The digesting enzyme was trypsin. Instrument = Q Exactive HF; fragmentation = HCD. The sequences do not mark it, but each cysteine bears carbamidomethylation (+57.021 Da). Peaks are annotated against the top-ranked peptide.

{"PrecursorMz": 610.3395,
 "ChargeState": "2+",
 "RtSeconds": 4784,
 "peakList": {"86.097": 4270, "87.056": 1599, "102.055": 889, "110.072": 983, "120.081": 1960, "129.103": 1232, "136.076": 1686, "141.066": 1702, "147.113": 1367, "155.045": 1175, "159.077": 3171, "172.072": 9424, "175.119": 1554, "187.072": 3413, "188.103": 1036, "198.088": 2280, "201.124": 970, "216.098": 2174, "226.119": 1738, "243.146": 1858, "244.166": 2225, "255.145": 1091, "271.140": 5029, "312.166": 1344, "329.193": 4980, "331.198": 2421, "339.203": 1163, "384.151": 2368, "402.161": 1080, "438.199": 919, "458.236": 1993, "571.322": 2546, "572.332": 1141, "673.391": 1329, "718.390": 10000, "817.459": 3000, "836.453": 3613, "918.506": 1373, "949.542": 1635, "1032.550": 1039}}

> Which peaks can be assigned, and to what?
147.11 = y1 | 244.17 = y2 | 331.20 = y3 | 673.39 = y6 | 836.45 = y7 | 949.54 = y8 | 172.07 = b2 | 271.14 = b3 | 129.10 = y1-H2O | 155.05 = b2-NH3 | 243.15 = a3 | 86.10 = immonium L/I | 87.06 = immonium N | 136.08 = immonium Y

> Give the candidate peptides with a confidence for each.
GNVIYTLQSPK [0.99]

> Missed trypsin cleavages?
No site was missed.